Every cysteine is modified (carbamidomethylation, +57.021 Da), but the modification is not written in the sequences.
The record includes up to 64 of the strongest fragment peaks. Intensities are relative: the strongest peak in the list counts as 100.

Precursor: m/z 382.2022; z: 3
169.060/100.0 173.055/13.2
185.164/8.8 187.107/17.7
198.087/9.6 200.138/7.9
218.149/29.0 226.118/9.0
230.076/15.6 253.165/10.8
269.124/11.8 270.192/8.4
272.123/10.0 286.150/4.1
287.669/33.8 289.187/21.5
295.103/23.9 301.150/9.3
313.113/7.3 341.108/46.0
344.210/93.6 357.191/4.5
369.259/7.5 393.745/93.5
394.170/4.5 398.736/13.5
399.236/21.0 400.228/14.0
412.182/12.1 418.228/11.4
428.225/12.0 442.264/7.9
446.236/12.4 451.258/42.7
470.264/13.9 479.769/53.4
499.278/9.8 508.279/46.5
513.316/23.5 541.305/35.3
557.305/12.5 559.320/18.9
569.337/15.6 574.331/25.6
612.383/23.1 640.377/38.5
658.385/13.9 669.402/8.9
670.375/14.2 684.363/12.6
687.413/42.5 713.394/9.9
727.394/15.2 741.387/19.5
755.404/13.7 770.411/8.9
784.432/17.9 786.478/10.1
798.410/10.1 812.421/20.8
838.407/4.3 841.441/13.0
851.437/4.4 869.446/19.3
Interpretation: EGGDVIREAAK (confident, 99%)
PTMs: none | Molecular formula: C47H81N15O18 | Calculated monoisotopic mass: 1143.5884 Da | Bonds covered: 9 of 10 | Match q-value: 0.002 | Residues whose order the peaks leave open: A10-K11
Fragment matches:
169.060/100.0 [b2-H2O+] 173.055/13.2 [internal GD]
185.164/8.8 [unknown] 187.107/17.7 [unknown]
198.087/9.6 [unknown] 200.138/7.9 [y2-H2O+]
218.149/29.0 [y2+] 226.118/9.0 [unknown]
230.076/15.6 [internal GGD] 253.165/10.8 [unknown]
269.124/11.8 [unknown] 270.192/8.4 [internal IR]
272.123/10.0 [internal GDV] 286.150/4.1 [internal RE]
287.669/33.8 [y5++] 289.187/21.5 [y3+]
295.103/23.9 [unknown] 301.150/9.3 [unknown]
313.113/7.3 [unknown] 341.108/46.0 [b4-H2O+]
344.210/93.6 [y6++] 357.191/4.5 [unknown]
369.259/7.5 [internal VIR] 393.745/93.5 [y7++]
394.170/4.5 [unknown] 398.736/13.5 [unknown]
399.236/21.0 [internal IRE] 400.228/14.0 [unknown]
412.182/12.1 [unknown] 418.228/11.4 [y4+]
428.225/12.0 [internal REAA] 442.264/7.9 [unknown]
446.236/12.4 [unknown] 451.258/42.7 [y8++]
470.264/13.9 [unknown] 479.769/53.4 [y9++]
499.278/9.8 [y10-H2O++] 508.279/46.5 [y10++]
513.316/23.5 [unknown] 541.305/35.3 [unknown]
557.305/12.5 [y5-NH3+] 559.320/18.9 [unknown]
569.337/15.6 [unknown] 574.331/25.6 [y5+]
612.383/23.1 [unknown] 640.377/38.5 [unknown]
658.385/13.9 [unknown] 669.402/8.9 [y6-H2O+]
670.375/14.2 [unknown] 684.363/12.6 [unknown]
687.413/42.5 [y6+] 713.394/9.9 [unknown]
727.394/15.2 [unknown] 741.387/19.5 [unknown]
755.404/13.7 [unknown] 770.411/8.9 [unknown]
784.432/17.9 [unknown] 786.478/10.1 [y7+]
798.410/10.1 [unknown] 812.421/20.8 [unknown]
838.407/4.3 [b8-H2O+] 841.441/13.0 [unknown]
851.437/4.4 [unknown] 869.446/19.3 [unknown]

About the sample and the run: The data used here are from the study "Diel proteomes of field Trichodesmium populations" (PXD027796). The protein sample was treated with trypsin for digestion. Tandem mass spectra were obtained on Q Exactive HF.